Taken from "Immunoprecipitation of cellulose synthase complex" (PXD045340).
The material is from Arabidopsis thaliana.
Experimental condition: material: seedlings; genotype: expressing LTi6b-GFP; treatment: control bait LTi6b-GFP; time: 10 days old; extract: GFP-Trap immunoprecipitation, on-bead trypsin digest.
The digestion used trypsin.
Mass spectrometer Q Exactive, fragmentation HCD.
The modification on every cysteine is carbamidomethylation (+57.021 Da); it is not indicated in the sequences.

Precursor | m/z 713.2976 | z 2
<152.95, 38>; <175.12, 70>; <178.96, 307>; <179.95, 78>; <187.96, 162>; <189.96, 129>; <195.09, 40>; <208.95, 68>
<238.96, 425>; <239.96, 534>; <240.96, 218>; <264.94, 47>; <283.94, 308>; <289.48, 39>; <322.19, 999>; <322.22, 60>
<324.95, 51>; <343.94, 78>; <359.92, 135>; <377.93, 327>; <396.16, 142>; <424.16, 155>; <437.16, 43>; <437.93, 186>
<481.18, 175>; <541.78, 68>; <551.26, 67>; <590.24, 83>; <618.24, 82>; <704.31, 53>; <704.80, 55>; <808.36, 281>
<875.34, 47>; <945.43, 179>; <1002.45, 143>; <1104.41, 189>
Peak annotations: 175.12 is y1 | 322.19 is y2 | 551.26 is y5 | 808.36 is y8 | 945.43 is y9 | 1002.45 is y10 | 424.16 is b5 | 481.18 is b6 | 618.24 is b7 | 875.34 is b10 | 1104.41 is b13 | 590.24 is a7
Proposed peptide: GGGDHGHGAEGGDFR, probability 90%
PTMs: none | Elemental formula: C57H80N22O22 | Error: -0.8 ppm | Intensity explained: 41% | Bond coverage: 6 of 14 | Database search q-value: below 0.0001 | Protein's organism: Arabidopsis thaliana | Residues the ladder does not order: G1-H5, G8-E10, G11-D13